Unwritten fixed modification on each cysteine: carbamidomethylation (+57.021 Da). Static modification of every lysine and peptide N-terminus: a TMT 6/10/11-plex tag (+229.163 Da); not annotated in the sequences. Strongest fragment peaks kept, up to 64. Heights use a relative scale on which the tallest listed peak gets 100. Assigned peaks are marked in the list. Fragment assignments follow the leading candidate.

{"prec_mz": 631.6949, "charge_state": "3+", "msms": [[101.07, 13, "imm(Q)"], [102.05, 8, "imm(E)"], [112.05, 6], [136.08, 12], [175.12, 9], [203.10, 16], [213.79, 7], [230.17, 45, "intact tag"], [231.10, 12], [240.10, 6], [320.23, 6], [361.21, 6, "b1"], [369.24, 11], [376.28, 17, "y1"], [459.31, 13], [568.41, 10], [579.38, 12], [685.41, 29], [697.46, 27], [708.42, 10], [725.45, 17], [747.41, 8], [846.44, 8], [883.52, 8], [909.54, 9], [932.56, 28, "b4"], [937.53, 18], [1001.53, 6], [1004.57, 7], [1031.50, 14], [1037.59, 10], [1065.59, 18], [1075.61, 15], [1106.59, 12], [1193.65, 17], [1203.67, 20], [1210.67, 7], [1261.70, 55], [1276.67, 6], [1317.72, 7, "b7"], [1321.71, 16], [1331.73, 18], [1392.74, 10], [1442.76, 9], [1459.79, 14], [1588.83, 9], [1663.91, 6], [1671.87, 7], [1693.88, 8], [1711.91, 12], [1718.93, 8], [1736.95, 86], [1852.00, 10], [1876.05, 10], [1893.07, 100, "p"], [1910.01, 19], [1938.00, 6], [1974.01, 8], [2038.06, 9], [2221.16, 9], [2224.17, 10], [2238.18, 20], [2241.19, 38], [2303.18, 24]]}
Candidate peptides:
  MVKDQQEAEK | highly likely, 90%
Modified residues: only the fixed ones
Chemical formula: C73[13C]12H144N17[15N]3O25S
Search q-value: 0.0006
Protein's organism: Homo sapiens

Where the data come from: The sample was sourced from Homo sapiens. Conditions of this sample: material: esophageal biopsy; multiplexed: Barrett's esophagus, paired adjacent normal and non-Barrett's control biopsies. Protease used: trypsin. Acquisition was done on Q Exactive HF-X. Where isotope peaks gave a fragment's charge, it was converted to its singly charged m/z.